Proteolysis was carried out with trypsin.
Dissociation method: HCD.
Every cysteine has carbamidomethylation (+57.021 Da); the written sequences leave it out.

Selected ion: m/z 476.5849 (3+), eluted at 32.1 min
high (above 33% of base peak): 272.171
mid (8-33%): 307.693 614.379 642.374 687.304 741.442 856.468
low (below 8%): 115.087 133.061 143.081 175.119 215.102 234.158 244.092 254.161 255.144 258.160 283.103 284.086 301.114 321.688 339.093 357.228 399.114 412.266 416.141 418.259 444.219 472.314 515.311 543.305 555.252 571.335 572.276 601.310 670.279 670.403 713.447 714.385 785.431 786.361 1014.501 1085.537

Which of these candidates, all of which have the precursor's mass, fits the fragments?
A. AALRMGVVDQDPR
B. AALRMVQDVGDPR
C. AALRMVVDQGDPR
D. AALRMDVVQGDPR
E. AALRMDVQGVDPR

C, AALRMVVDQGDPR. Matched b and y ions per candidate: 5 for A, 9 for B, 12 for C, 8 for D and 5 for E.

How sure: 0.99
Labelled peaks:
m/z 115.087: a2
m/z 143.081: b2
m/z 175.119: y1
m/z 215.102: VD internal
m/z 244.092: DQ internal
m/z 254.161: y2-18
m/z 255.144: y2-17
m/z 272.171: y2
m/z 301.114: DQG internal
m/z 321.688: b6^2+
m/z 412.266: b4
m/z 416.141: DQGD internal
m/z 444.219: y4
m/z 515.311: a5
m/z 543.305: b5
m/z 555.252: y5-17
m/z 572.276: y5
m/z 614.379: a6
m/z 642.374: b6
m/z 670.279: y6-17
m/z 687.304: y6
m/z 713.447: a7
m/z 741.442: b7
m/z 856.468: b8